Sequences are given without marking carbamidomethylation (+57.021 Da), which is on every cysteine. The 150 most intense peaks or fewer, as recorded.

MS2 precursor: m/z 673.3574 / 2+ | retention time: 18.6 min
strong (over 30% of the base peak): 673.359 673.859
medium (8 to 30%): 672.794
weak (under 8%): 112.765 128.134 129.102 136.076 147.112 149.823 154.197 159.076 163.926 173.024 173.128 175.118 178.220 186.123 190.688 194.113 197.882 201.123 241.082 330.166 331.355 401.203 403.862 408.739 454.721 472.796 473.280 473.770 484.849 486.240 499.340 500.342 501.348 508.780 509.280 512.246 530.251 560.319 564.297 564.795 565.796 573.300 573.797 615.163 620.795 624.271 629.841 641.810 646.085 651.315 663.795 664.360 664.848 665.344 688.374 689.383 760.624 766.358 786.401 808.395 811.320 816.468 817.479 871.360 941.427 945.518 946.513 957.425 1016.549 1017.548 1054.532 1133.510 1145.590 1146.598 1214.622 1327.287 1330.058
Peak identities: 673.359 = prec++ | 673.859 = prec++ isotope | 573.300 = y10++ | 688.374 = y6 | 816.468 = y7 | 664.848 = prec-NH3++ | 508.780 = y9++ | 573.797 = y10++ isotope | 1016.549 = y9 | 173.128 = a2 | 330.166 = b3 | 664.360 = prec-H2O++ | 560.319 = y5 | 201.123 = b2 | 945.518 = y8 | 1145.590 = y10 | 509.280 = y9++ isotope | 530.251 = b5 | 786.401 = b7 | 689.383 = y6 isotope | 629.841 = y11++ | 1017.548 = y9 isotope | 175.118 = y1 | 564.297 = y10-H2O++ | 401.203 = b4 | 408.739 = y7++ | 1146.598 = y10 isotope | 159.076 = internal SA | 473.280 = y4 | 665.344 = prec-NH3++ isotope | 946.513 = y8 isotope | 564.795 = y10-H2O++ isotope
Best match: SLEAEKQSANLR, 99%
Chemical formula: C55H96N18O21 | Backbone bonds with an ion: 9 of 11

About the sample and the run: Experimental condition: run type: standard. The fragments were produced by HCD. These are synthetic peptides, not a digest.